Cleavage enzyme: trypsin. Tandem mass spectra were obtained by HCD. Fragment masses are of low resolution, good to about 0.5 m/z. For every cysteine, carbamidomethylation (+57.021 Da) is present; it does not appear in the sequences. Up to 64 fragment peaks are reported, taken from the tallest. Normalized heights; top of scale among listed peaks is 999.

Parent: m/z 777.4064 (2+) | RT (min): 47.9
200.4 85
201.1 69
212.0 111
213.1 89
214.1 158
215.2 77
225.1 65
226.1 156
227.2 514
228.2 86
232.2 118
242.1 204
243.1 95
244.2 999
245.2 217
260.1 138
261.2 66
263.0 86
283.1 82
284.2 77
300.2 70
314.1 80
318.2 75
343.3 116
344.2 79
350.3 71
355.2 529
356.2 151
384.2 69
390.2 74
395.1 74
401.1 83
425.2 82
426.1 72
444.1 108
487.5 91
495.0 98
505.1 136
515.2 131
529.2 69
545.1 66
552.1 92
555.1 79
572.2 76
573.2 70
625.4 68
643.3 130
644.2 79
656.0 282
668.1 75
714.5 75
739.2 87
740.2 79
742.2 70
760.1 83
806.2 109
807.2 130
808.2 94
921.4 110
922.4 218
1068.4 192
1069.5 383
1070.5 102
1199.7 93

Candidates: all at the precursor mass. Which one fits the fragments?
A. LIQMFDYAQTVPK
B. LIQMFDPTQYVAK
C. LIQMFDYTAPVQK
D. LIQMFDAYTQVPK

LIQMFDYAQTVPK, listed as A.

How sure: very strong, 99%
Peak labels: 226.1 is y2-H2O, 227.2 is b2, 244.2 is y2, 343.3 is y3, 355.2 is b3, 356.2 is b3 13C, 444.1 is y4, 555.1 is y5-NH3, 572.2 is y5, 625.4 is y6-H2O, 643.3 is y6, 806.2 is y7, 921.4 is y8, 1068.4 is y9, 1199.7 is y10